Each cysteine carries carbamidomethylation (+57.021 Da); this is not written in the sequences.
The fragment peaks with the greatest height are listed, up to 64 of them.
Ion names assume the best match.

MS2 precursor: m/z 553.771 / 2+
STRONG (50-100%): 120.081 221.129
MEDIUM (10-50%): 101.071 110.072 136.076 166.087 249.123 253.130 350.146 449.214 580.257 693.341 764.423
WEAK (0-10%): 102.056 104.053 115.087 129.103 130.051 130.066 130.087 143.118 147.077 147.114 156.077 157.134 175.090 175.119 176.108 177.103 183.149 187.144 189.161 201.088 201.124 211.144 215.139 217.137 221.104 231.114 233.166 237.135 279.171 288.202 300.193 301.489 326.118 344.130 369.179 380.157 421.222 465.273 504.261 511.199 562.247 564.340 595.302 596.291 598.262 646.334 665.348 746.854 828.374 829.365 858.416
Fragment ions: 166.09 is y1 +F, 279.17 is y2 +L, 646.33 is y5 +HVM, 858.42 is y7 +PD, 249.12 is b2 +TF, 598.26 is b5 +PDH, 828.37 is b7 +VM, 231.11 is b2-18, 580.26 is b5-18, 221.13 is a2, 237.14 is HV internal, 350.15 is PDH internal, 449.21 is PDHV internal, 693.34 is PDHVML internal, 104.05 is imm M, 110.07 is imm H, 120.08 is imm F
Proposed peptide: TFPDHVMLF - 0.95
Modifications: none; Elemental formula: C53H75N11O13S; Matched intensity: 59%; Backbone bonds with an ion: 5 of 8; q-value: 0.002; Measured neutral mass: 1105.527 Da; Termini: one end was not made by the enzyme; Residues the ladder does not order: T1-F2, P3-D4, V6-M7

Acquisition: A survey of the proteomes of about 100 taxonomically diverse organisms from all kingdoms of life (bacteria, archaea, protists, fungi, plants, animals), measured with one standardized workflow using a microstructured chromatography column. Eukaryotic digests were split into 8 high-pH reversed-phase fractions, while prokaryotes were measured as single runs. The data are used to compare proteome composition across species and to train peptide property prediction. The protease here was trypsin. Instrument: Q Exactive (fragmentation by HCD).